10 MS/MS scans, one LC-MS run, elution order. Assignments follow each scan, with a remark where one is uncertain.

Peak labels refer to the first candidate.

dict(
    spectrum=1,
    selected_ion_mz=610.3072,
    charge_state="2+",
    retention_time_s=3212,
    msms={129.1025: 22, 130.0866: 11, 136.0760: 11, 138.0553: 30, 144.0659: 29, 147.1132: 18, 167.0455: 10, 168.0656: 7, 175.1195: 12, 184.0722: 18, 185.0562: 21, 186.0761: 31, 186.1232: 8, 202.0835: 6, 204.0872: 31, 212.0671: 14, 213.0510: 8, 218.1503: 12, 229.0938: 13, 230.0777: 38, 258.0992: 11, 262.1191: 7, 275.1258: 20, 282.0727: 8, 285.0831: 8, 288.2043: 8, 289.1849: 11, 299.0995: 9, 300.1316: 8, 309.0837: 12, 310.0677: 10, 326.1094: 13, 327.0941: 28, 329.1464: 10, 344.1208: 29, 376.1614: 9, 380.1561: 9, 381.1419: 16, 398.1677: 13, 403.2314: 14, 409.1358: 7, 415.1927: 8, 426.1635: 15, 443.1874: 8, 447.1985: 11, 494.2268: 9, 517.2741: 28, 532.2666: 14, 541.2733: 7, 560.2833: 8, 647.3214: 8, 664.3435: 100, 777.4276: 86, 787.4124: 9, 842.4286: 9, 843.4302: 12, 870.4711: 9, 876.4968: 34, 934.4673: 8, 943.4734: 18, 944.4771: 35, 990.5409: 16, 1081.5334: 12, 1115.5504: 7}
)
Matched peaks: y1 +K (147.1132), y2 +A (218.1503), y3 +A (289.1849), y4 +N (403.2314), y5 +N (517.2741), y6 +F (664.3435), y7 +I (777.4276), y8 +V (876.4968), y9 +N (990.5409), b2 +NN[Deamidated] (230.0777), b3 +N (344.1208), b4 +V (443.1874), y1-H2O (129.1025), y1-NH3 (130.0866), y6-NH3 (647.3214), b2-H2O (212.0671), b2-NH3 (213.0510), b3-H2O (326.1094), b3-NH3 (327.0941), b4-NH3 (426.1635), a2 (202.0835), a4 (415.1927), internal-NN (229.0938), internal-FN (262.1191), internal-NNA (300.1316), internal-N[Deamidated]NV (329.1464), internal-FNN (376.1614), internal-FNNA (447.1985)
Interpretation: NN[Deamidated]NVIFNNAAK
ID confidence: tentative
Not ruled out: N[Deamidated]NNVIFNNAAK (tentative)

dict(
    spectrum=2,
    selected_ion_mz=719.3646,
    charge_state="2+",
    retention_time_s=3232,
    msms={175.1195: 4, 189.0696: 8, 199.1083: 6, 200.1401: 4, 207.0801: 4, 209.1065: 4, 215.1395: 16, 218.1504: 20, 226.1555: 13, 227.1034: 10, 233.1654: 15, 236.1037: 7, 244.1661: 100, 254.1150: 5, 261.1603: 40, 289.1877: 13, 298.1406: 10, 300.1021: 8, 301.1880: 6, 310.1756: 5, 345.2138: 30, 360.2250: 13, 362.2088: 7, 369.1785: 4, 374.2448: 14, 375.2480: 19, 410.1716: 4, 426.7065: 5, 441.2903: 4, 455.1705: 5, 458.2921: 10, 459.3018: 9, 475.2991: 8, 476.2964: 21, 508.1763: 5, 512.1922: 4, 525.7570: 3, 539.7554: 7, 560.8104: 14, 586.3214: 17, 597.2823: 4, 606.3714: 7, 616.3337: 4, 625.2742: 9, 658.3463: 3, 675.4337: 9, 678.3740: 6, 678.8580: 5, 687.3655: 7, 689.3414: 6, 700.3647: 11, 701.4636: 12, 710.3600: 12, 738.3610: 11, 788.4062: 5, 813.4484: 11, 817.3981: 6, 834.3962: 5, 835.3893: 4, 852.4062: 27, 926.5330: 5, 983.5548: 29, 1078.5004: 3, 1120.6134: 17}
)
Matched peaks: y2 +AK (218.1504), y3 +A (289.1877), y4 +A (360.2250), y6 +PE (586.3214), y7 +N (700.3647), y8 +I (813.4484), y9 +L (926.5330), y10 +G (983.5548), y11 +H (1120.6134), y11²⁺ (560.8104), b3 +[Acetyl]-M[Oxidation]QH (455.1705), b4 +G (512.1922), b5 +L (625.2742), b6 +I (738.3610), b7 +N (852.4062), b7²⁺ (426.7065), b9 +PE (1078.5004), b9²⁺ (539.7554), y2-H2O (200.1401), b2-CH4SO (254.1150), b2-H2O (300.1021), b7-CH4SO (788.4062), b7-H2O (834.3962), a5 (597.2823), parent-CH4SO²⁺ (687.3655), parent-H2O²⁺ (710.3600), internal-PEA (298.1406), internal-PEAA (369.1785)
Interpretation: [Acetyl]-M[Oxidation]QHGLINPEAAAK
ID confidence: fair

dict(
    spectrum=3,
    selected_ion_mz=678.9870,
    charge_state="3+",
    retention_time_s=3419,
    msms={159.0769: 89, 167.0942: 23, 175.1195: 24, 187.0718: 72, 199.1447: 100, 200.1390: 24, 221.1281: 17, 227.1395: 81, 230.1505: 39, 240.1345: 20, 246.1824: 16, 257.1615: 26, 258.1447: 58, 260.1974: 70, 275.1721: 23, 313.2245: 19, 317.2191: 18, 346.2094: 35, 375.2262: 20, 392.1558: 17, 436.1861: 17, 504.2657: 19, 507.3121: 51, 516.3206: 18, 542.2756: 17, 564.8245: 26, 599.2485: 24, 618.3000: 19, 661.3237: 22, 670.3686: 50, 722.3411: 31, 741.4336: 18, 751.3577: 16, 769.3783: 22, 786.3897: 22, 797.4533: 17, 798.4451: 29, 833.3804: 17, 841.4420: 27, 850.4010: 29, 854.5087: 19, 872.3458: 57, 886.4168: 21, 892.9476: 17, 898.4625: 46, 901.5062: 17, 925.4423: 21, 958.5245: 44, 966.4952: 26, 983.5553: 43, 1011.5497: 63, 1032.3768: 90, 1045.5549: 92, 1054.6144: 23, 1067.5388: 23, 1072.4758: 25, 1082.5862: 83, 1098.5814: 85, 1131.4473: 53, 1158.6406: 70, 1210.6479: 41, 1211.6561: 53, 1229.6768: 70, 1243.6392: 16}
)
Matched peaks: y2 +VK (246.1824), y3 +A (317.2191), y6 +M[Oxidation]EE (722.3411), y7 +Q (850.4010), y12²⁺ (751.3577), b2 +GE (187.0718), b9 (1072.4758), y7-NH3 (833.3804), a2 (159.0769)
Interpretation: GETFVH[Carbamidomethyl]TNELQM[Oxidation]EEAVK
ID confidence: speculative
Not ruled out: GETFVHTNE[Carbamidomethyl]LQM[Oxidation]EEAVK (speculative)

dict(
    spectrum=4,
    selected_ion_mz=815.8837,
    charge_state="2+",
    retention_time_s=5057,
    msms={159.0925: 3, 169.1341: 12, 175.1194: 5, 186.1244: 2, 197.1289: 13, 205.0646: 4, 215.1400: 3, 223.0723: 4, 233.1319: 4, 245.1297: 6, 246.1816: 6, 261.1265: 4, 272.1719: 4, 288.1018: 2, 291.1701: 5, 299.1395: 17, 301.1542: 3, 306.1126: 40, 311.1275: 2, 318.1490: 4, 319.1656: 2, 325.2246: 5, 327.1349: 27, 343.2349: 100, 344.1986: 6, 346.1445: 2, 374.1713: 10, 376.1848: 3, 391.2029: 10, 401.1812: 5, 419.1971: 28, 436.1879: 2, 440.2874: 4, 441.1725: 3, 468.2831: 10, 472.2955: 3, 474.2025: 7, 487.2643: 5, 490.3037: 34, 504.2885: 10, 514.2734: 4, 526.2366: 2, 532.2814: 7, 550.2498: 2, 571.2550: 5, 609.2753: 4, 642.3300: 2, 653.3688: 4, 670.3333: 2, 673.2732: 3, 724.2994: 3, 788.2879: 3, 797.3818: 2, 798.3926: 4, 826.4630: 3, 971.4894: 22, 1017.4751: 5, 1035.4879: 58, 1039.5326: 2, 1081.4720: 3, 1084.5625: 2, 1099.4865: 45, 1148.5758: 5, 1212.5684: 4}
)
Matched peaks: y5 (673.2732), y9 (1099.4865), y9²⁺ (550.2498), y10 +L (1212.5684), b3 +TGM[Oxidation] (306.1126), b4 +L (419.1971), b5 +L (532.2814), y2-NH3 (261.1265), y9-H2O (1081.4720), b3-H2O (288.1018), b5-CH4SO (468.2831), b5-H2O (514.2734), a4 (391.2029), a5 (504.2885), internal-GM[Oxidation]L (318.1490)
Interpretation: TGM[Oxidation]LLPTLDM[Dioxidation]TMMK
ID confidence: speculative
Not ruled out: TGM[Oxidation]LLPTLDMTM[Dioxidation]MK (speculative); TGM[Oxidation]LLPTLDMTMM[Dioxidation]K (speculative)

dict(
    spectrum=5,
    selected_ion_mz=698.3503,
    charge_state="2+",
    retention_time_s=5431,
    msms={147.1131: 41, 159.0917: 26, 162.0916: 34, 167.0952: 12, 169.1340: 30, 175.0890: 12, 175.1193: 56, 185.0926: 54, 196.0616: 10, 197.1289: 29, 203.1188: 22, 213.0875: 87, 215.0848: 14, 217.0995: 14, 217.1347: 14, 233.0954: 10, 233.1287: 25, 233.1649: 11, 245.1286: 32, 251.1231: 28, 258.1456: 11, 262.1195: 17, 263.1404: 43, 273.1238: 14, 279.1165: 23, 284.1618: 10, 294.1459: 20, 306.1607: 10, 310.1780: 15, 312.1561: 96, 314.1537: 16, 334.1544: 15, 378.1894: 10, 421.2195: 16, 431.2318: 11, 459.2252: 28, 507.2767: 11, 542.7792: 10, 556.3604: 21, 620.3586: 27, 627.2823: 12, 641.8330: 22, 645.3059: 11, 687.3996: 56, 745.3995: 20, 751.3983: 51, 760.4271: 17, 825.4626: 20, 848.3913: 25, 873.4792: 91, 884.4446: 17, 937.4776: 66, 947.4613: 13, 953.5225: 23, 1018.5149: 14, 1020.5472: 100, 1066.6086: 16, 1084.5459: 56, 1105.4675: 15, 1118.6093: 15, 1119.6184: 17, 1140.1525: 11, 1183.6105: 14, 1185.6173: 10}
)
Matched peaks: y1 +R (175.1193), y3 +M[Oxidation]K[Carbamidomethyl] (507.2767), y4 +I (620.3586), y5 +M (751.3983), y6 +W (937.4776), y7 +F (1084.5459), y7²⁺ (542.7792), y8 +V (1183.6105), b2 +DP (213.0875), b3 +V (312.1561), b4 +F (459.2252), b5 +W (645.3059), y4-CH4SO (556.3604), y5-CH4SO (687.3996), y6-CH4SO (873.4792), y7-CH4SO (1020.5472), y8-CH4SO (1119.6184), b3-H2O (294.1459), a2 (185.0926), a3 (284.1618), a4 (431.2318), Imm-W (159.0917)
Interpretation: DPVFWMIM[Oxidation]K[Carbamidomethyl]R
ID confidence: fair

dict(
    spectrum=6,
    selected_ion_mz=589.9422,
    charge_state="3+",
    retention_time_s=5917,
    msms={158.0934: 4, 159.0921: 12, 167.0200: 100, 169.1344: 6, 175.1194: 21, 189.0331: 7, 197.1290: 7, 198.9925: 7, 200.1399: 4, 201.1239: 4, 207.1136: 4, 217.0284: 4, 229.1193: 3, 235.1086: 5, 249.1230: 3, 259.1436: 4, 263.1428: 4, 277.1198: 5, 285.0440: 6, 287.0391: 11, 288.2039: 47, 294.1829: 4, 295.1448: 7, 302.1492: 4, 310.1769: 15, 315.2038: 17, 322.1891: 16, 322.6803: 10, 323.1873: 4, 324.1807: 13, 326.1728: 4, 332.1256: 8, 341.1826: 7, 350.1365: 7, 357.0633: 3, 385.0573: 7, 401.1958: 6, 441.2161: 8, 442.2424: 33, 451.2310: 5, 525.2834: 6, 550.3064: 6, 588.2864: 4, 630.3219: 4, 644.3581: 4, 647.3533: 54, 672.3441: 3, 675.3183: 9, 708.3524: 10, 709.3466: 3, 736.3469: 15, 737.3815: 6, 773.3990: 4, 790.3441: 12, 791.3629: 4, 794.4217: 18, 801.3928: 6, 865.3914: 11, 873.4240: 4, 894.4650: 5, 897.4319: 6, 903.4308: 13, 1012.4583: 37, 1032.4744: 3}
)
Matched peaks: y2 +YK (310.1769), y3 +M (441.2161), y4 +F (588.2864), y5 +S (675.3183), y6 +D (790.3441), y7 +L (903.4308), y8 +E (1032.4744), b3 +[Carbamidomethyl]-RLD (442.2424), b4²⁺ +M[Oxidation] (295.1448), b5 +F (736.3469), b6 +E (865.3914), b4-CH4SO (525.2834), b5-CH4SO (672.3441), b6-CH4SO (801.3928), a5 (708.3524)
Interpretation: [Carbamidomethyl]-RLDM[Oxidation]FELDSFMYK
ID confidence: fair
Not ruled out: RLD[Carbamidomethyl]M[Oxidation]FELDSFMYK (speculative)

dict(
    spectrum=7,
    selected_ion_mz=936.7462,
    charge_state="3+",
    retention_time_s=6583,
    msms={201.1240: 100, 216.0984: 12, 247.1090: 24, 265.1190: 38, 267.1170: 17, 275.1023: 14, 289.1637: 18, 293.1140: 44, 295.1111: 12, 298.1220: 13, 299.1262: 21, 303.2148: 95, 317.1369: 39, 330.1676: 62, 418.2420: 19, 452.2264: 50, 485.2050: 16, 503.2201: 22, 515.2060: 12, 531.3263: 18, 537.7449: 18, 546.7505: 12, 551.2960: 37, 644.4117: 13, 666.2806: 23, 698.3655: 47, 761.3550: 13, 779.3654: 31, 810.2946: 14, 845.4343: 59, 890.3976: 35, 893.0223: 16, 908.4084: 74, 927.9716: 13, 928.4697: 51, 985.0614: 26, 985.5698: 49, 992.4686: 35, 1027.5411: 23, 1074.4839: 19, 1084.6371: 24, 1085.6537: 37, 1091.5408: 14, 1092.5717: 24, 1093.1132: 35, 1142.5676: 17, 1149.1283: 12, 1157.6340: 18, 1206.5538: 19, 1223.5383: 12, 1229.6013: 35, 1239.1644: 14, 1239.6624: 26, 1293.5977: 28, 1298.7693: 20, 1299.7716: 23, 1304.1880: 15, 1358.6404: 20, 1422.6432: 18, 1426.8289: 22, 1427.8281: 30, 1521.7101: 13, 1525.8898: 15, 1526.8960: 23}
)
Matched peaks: y2 +NR (289.1637), y3 +Y (452.2264), y4 +V (551.2960), y5 +F (698.3655), y6 +F (845.4343), y7 +M[Oxidation] (992.4686), y8 +V (1091.5408), y10 +SD (1293.5977), y11 +E (1422.6432), b2 +[Acetyl]-HH (317.1369), b3 +W (503.2201), b4 +Y (666.2806), b5 +L (779.3654), b6 +E (908.4084), b8²⁺ +PS (546.7505), b9 +M (1223.5383), y7-CH4SO (928.4697), y8-CH4SO (1027.5411), y9-CH4SO (1142.5676), y10-CH4SO (1229.6013), y11-CH4SO (1358.6404), y12-CH4SO (1521.7101), b2-H2O (299.1262), b3-H2O (485.2050), b5-H2O (761.3550), b6-H2O (890.3976), b8-H2O (1074.4839), b8-H2O²⁺ (537.7449)
Interpretation: [Acetyl]-HHWYLEPSMYESDVM[Oxidation]FFVYNR
ID confidence: fair

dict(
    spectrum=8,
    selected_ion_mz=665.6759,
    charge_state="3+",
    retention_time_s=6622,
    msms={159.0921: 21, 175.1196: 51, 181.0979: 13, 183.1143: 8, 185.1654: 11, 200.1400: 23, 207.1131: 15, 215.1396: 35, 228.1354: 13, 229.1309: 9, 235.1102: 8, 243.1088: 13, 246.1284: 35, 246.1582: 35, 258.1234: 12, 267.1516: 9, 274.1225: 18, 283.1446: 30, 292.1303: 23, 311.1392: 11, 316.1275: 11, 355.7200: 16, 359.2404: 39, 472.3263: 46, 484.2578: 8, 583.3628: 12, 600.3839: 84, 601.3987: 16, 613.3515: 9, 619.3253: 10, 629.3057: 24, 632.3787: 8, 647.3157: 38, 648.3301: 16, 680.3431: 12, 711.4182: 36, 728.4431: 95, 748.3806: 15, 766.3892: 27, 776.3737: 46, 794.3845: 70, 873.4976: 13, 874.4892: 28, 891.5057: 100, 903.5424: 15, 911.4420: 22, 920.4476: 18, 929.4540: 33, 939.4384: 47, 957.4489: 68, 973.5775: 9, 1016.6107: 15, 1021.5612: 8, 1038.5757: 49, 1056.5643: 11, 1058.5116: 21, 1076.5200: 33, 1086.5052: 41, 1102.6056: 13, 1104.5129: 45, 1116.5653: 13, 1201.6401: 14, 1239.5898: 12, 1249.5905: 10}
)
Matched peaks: y1 +R (175.1196), y2 +A (246.1582), y3 +L (359.2404), y4 +L (472.3263), y5 +Q (600.3839), y6 +Q (728.4431), y7 +Y (891.5057), y8 +F (1038.5757), y9 +Y (1201.6401), b4 (484.2578), b5 +Y (647.3157), b6 +F (794.3845), b7 +Y (957.4489), b8 +F (1104.5129), y2-NH3 (229.1309), y5-NH3 (583.3628), y6-NH3 (711.4182), b5-H2O (629.3057), b6-H2O (776.3737), b7-H2O (939.4384), b8-H2O (1086.5052), a5 (619.3253), a6 (766.3892), a7 (929.4540), a8 (1076.5200), internal-YF-CO (283.1446), internal-YQ (292.1303), internal-YF (311.1392)
Interpretation: [Acetyl]-RGEVYFYFYQQLLAR
ID confidence: good
Elemental formula: C96H135N23O24; Calculated monoisotopic mass: 1994.0050 Da

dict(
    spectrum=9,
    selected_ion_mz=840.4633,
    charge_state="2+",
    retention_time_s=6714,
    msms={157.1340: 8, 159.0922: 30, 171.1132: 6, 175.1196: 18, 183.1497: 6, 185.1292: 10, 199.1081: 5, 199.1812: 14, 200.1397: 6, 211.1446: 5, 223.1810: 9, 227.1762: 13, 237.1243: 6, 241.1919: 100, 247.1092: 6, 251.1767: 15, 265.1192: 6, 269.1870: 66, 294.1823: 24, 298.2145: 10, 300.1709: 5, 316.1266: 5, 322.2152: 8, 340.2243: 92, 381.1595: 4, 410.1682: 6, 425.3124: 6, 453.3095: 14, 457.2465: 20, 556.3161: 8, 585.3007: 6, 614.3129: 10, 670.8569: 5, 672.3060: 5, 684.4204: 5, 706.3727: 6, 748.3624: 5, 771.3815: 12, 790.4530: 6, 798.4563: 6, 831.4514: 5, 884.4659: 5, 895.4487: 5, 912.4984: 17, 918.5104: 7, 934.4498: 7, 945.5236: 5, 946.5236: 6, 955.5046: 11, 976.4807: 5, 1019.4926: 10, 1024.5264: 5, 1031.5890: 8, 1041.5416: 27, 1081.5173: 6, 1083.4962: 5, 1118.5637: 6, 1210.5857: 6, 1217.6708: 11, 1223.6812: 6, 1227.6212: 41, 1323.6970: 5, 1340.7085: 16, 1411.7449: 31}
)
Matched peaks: y2 +FK (294.1823), y3 +Y (457.2465), y4 +V (556.3161), y6 +NK (798.4563), y7 +N (912.4984), y8 +E (1041.5416), y9 +W (1227.6212), y9²⁺ (614.3129), y10 +L (1340.7085), y10²⁺ (670.8569), y11 +A (1411.7449), y11²⁺ (706.3727), b2 +[Acetyl]-LI (269.1870), b3 +A (340.2243), b4 +L (453.3095), b10 (1223.6812), y9-NH3 (1210.5857), b2-H2O (251.1767), b3-H2O (322.2152), a2 (241.1919), a4 (425.3124), internal-IA-CO (157.1340), internal-IA (185.1292), internal-IAL (298.2145), internal-LW (300.1709), Imm-W (159.0922)
Interpretation: [Acetyl]-LIALWENNKVYFK
ID confidence: fair

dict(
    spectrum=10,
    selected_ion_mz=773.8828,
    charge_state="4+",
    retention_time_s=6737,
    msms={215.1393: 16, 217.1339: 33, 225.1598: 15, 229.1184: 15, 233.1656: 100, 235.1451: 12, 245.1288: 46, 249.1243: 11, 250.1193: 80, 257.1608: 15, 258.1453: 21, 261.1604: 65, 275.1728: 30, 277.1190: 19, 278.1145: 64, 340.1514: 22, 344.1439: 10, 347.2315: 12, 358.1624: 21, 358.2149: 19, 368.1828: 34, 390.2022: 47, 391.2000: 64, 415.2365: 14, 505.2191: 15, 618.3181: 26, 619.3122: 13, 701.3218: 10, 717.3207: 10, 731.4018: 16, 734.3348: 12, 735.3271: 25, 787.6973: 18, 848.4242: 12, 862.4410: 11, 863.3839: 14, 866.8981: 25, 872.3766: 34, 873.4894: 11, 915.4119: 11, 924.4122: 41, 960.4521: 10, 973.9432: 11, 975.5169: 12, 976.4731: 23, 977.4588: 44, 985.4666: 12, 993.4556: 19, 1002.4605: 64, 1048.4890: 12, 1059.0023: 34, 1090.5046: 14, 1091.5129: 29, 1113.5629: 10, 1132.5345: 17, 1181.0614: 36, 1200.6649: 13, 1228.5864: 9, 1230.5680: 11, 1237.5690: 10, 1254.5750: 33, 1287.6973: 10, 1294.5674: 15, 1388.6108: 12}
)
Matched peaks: y2 +QK (275.1728), y4 +DD (505.2191), y6 +TE (735.3271), y7 +H (872.3766), y8 +I (985.4666), y9 +K (1113.5629), y10 +D (1228.5864), y11 +C[Carbamidomethyl] (1388.6108), y15²⁺ (866.8981), y16²⁺ +D (924.4122), y17²⁺ +V (973.9432), y18²⁺ +G (1002.4605), y19²⁺ +I (1059.0023), y20²⁺ +F (1132.5345), y21²⁺ +P (1181.0614), y21³⁺ (787.6973), b2 +LF (261.1604), b3 +E (390.2022), b5 +ID (618.3181), b6 +L (731.4018), b8 +PF (975.5169), y2-H2O (257.1608), y2-NH3 (258.1453), y6-H2O (717.3207), y16-H2O²⁺ (915.4119), y18-H2O²⁺ (993.4556), a2 (233.1656), internal-PF-CO (217.1339), internal-ID (229.1184), internal-PF (245.1288), internal-FE-CO (249.1243), internal-FE (277.1190), internal-EID-H2O (340.1514), internal-EID (358.1624), internal-LPF (358.2149), internal-PFIG (415.2365)
Interpretation: LFEIDLPFIGVDGTSVC[Carbamidomethyl]DKIHTEDDQK as its M+1 isotope
ID confidence: firm
Elemental formula: C136H211N33O47S; Calculated monoisotopic mass: 3090.4856 Da

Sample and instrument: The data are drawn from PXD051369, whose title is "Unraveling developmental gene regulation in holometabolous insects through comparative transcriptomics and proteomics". Taxonomy: Bombyx mori. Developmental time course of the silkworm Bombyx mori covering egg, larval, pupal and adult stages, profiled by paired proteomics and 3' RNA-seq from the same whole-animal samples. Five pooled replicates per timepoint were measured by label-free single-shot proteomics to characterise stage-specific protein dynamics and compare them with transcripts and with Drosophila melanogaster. Sample conditions: material: whole animal; time: pupa, day 3 post-pupation; stage: pupa. The proteins had been digested by trypsin. Acquisition details: instrument Orbitrap Exploris 480, fragmentation HCD.